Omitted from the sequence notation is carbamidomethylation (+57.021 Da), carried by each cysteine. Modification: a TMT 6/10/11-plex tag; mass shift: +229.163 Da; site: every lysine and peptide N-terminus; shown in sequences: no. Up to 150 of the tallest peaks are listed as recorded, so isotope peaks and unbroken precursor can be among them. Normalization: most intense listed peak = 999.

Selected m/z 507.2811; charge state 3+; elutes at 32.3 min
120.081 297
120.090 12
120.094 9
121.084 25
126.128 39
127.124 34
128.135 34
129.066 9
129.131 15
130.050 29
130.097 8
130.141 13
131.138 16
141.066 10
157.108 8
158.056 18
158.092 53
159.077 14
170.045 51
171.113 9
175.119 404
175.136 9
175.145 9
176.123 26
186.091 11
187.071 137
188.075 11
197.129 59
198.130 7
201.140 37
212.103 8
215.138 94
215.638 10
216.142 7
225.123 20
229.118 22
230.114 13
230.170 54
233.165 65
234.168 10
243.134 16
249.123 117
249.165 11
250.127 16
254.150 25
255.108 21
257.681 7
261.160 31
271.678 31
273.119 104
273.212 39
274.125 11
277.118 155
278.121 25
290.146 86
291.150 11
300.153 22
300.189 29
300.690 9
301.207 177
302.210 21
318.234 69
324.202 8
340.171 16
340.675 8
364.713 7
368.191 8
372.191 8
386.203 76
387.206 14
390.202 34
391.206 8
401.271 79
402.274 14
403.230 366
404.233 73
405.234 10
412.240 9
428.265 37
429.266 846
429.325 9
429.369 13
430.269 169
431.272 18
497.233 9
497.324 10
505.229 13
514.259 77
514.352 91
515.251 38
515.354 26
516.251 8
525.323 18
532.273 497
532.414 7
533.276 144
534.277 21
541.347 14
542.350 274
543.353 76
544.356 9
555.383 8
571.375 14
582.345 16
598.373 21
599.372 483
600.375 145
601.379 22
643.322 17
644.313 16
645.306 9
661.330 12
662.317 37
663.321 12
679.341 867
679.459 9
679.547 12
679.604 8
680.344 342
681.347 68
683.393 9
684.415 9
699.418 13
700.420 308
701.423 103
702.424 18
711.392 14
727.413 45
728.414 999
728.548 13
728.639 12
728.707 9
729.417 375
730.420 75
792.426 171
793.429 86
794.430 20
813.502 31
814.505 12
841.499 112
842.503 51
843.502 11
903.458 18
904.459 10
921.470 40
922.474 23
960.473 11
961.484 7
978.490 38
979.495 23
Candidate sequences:
* AQLGEIFELDR, probability 0.99
Modified residues: only the fixed ones; Chemical formula: C65[13C]4H111N16[15N]O21; Explained intensity: 84%; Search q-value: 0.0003; Source protein: Photosystem II CP47 reaction center protein (psbB, P56777); Protein positions: 424-434; Taxon: Arabidopsis thaliana; Precursor neutral mass: 1518.821 Da; Residues the ladder does not order: none
Peak assignments: 120.081 (imm(F)) | 121.084 (imm(F) isotope) | 126.128 (reporter) | 127.124 (reporter) | 128.135 (reporter) | 129.131 (reporter) | 130.141 (reporter) | 131.138 (reporter) | 157.108 (y1-H2O) | 158.092 (y1-NH3) | 159.077 (internal GE-CO) | 171.113 (internal LG) | 175.119 (y1) | 176.123 (y1 isotope) | 187.071 (internal GE) | 188.075 (internal GE isotope) | 215.138 (internal EI-CO) | 216.142 (internal EI-CO isotope) | 225.123 (internal EI-H2O) | 229.118 (internal LD) | 230.170 (whole tag) | 233.165 (internal IF-CO) | 234.168 (internal IF-CO isotope) | 243.134 (internal EI) | 249.123 (internal FE-CO) | 250.127 (internal FE-CO isotope) | 261.160 (internal IF) | 273.119 (y2-NH3) | 273.212 (a1) | 274.125 (y2-NH3 isotope) | 277.118 (internal FE) | 278.121 (internal FE isotope) | 290.146 (y2) | 291.150 (y2 isotope) | 301.207 (b1) | 302.210 (b1 isotope) | 340.171 (y5²⁺) | 340.675 (y5²⁺ isotope) | 372.191 (internal EIF-H2O) | 386.203 (y3-NH3) | 387.206 (y3-NH3 isotope) | 390.202 (internal EIF) | 391.206 (internal EIF isotope) | 401.271 (a2) | 402.274 (a2 isotope) | 403.230 (y3) | 404.233 (y3 isotope) | 405.234 (y3 2nd isotope) | 412.240 (b2-NH3) | 429.266 (b2) | 430.269 (b2 isotope) | 431.272 (b2 2nd isotope) | 505.229 (internal FELD) | 514.259 (y4-H2O) | 514.352 (a3) | 515.251 (y4-NH3) | 515.354 (a3 isotope) | 516.251 (y4-NH3 isotope) | 525.323 (b3-NH3) | 532.273 (y4) | 533.276 (y4 isotope) | 534.277 (y4 2nd isotope) | 542.350 (b3) | 543.353 (b3 isotope) | 544.356 (b3 2nd isotope) | 571.375 (a4) | 582.345 (b4-NH3) | 599.372 (b4) | 600.375 (b4 isotope) | 601.379 (b4 2nd isotope) | 661.330 (y5-H2O) | 662.317 (y5-NH3) | 663.321 (y5-NH3 isotope) | 679.341 (y5) | 700.420 (a5) | 701.423 (a5 isotope) | 702.424 (a5 2nd isotope) | 711.392 (b5-NH3) | 728.414 (b5) | 792.426 (y6) | 793.429 (y6 isotope) | 794.430 (y6 2nd isotope) | 813.502 (a6) | 814.505 (a6 isotope) | 841.499 (b6) | 842.503 (b6 isotope) | 843.502 (b6 2nd isotope) | 903.458 (y7-H2O) | 904.459 (y7-H2O isotope) | 921.470 (y7) | 922.474 (y7 isotope) | 960.473 (y8-H2O) | 961.484 (y8-H2O isotope) | 978.490 (y8) | 979.495 (y8 isotope)

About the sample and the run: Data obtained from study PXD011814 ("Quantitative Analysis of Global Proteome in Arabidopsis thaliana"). Sample from Arabidopsis thaliana. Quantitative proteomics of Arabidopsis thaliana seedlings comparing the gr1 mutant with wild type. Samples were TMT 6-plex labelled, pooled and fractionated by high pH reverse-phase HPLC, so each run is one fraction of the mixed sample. The proteins underwent trypsin digestion. Data were collected with HCD fragmentation on Q Exactive.